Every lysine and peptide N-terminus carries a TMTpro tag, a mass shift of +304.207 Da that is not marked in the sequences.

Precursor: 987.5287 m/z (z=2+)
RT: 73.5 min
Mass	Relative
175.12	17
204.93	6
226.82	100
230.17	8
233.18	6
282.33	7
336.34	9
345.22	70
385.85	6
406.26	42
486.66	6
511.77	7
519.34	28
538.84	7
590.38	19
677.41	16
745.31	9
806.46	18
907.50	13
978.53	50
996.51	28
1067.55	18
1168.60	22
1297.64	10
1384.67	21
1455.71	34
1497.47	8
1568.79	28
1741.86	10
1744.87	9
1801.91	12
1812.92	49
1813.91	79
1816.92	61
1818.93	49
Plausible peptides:
1. TIASETAPYYLDAVR - low, 60%
2. TLASETAPYYLDAVR - low, 40%
Mass alone cannot separate the I and L versions.
Precursor neutral mass: 1973.043 Da
Explained peaks (top candidate): y1 at 175.12, y3 at 345.22, b1 at 406.26, b2 at 519.34, b3 at 590.38, b4 at 677.41, b5 at 806.46, b6 at 907.50, b7 at 978.53, y8 at 996.51, y9 at 1067.55, y10 at 1168.60, y11 at 1297.64, y12 at 1384.67, y13 at 1455.71, y14 at 1568.79

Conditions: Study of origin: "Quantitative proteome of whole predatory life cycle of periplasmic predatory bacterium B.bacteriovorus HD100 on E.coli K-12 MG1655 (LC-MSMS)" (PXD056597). Sample source (organism): Bdellovibrio bacteriovorus HD100. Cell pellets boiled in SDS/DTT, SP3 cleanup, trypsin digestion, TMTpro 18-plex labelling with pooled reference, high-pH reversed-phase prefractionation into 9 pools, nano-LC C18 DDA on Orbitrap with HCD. Sample details: strain: HD100 and K-12 MG1655; material: cell pellet; genotype: wild type; medium: Ca/HEPES buffer. Cleaved with trypsin. The instrument in this experiment was Orbitrap Fusion Lumos.